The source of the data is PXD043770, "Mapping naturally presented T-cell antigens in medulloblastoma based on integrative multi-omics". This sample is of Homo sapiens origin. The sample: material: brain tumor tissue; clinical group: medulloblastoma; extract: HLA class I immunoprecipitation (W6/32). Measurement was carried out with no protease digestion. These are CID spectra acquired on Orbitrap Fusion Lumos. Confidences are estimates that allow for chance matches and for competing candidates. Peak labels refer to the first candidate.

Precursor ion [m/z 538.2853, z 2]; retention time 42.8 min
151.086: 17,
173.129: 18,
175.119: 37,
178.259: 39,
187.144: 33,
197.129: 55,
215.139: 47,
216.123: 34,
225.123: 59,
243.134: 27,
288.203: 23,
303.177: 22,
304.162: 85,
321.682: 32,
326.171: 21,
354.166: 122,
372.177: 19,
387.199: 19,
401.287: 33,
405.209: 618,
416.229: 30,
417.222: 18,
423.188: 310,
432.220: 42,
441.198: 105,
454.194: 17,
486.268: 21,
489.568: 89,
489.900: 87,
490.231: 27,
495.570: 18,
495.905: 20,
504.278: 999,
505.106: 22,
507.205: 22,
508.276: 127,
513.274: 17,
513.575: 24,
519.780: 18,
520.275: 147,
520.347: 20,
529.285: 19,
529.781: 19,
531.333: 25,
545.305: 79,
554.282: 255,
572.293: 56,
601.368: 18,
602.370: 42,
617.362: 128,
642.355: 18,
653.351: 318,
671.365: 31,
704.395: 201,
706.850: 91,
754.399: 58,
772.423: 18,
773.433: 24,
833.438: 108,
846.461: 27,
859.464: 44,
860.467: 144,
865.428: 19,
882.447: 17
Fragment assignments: y1 (175.119), a2 (215.139), b2-H2O (225.123), b2 (243.134), y2 (304.162), b3-H2O (354.166), b3 (372.177), y3-H2O (387.199), y3 (405.209), y7(2+) (417.222), b4-H2O (441.198), y4-H2O (486.268), y4 (504.278), p-H2O(2+) (529.285), b5-H2O (554.282), b5 (572.293), y5 (617.362), b6-H2O (653.351), b6 (671.365), y6 (704.395), b7-H2O (754.399), y7 (833.438)
Peptide: ELESIVTER [99%]
Monoisotopic mass: 1074.5557 Da; Precursor error: +0.3 ppm; Matched intensity: 63%; Backbone bonds with an ion: 7 of 8; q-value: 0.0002; From protein: Nesprin-2 (SYNE2, Q8WXH0); Species: Homo sapiens; Neutral mass: 1074.556 Da